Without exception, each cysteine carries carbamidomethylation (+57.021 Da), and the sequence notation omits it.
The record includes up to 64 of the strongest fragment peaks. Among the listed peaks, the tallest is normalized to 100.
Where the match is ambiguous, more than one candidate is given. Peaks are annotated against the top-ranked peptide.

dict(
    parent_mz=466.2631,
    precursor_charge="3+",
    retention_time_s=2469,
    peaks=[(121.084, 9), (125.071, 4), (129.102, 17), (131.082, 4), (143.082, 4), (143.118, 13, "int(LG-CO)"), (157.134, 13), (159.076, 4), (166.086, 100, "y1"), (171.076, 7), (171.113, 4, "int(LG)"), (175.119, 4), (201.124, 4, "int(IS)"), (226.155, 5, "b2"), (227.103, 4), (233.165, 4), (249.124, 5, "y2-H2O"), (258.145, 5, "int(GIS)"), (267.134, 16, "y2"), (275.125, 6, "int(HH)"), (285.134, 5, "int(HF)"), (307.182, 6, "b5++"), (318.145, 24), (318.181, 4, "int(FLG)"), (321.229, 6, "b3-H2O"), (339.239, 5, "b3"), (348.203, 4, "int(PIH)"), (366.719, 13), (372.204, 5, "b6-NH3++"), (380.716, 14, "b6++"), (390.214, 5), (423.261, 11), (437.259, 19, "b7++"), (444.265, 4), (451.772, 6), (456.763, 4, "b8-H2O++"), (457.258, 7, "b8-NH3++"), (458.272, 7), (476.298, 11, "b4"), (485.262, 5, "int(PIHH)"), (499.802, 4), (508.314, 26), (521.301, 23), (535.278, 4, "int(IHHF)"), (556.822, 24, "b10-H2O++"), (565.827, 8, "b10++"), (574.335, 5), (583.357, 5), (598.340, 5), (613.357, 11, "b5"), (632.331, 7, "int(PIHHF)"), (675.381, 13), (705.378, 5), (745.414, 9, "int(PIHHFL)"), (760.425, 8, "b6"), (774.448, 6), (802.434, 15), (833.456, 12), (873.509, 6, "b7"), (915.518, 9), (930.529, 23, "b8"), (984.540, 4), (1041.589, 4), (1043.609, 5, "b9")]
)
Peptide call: KPIHHFLGISTF
Certainty: very strong, 99%
Next best: none
Modified residues: none
Molecular formula: C68H101N17O15
Calculated mass: 1395.7663 Da
Precursor mass error: +0.8 ppm
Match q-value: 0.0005
Protein: Alcohol dehydrogenase 1A (ADH1A, P07327)
Position in protein: 136-147
Species: Homo sapiens

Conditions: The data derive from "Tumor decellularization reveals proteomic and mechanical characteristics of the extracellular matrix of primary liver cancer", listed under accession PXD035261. The sample was obtained from Homo sapiens. The study characterizes the extracellular matrix of primary liver cancers (hepatocellular carcinoma and cholangiocarcinoma) by decellularizing tumor and adjacent liver tissue and profiling the matrix proteome, alongside mechanical testing. Tumor and adjacent non-tumor matrix scaffolds from patients were analyzed by label-free proteomics, some with repeat injections. The digestion used trypsin. Precursors were fragmented using HCD; instrument: Orbitrap Fusion Lumos.